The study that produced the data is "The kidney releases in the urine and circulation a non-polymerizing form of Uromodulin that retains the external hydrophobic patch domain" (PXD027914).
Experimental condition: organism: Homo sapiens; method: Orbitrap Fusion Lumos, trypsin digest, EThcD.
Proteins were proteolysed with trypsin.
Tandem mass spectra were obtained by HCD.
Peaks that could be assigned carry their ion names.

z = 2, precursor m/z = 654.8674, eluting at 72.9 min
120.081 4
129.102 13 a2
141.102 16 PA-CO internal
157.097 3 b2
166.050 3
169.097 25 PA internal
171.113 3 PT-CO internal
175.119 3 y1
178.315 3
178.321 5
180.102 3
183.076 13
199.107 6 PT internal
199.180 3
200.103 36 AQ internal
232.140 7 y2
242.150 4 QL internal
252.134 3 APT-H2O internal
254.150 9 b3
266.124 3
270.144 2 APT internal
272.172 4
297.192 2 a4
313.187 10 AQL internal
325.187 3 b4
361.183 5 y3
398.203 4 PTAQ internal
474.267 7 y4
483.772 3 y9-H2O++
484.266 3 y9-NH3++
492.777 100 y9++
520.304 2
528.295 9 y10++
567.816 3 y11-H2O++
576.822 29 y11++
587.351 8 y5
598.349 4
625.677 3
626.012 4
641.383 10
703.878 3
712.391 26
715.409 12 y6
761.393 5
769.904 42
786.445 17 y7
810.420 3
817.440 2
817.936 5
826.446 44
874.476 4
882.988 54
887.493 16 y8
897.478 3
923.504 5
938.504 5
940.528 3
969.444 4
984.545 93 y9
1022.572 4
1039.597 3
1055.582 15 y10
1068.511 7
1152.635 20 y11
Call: GVPAPTAQLLEGR
Certainty: fair, 70%
Other possibilities: GVPAPTAQLIEGR (speculative, 30%)
Mass alone cannot separate the I and L versions.
Precursor neutral mass: 1307.720 Da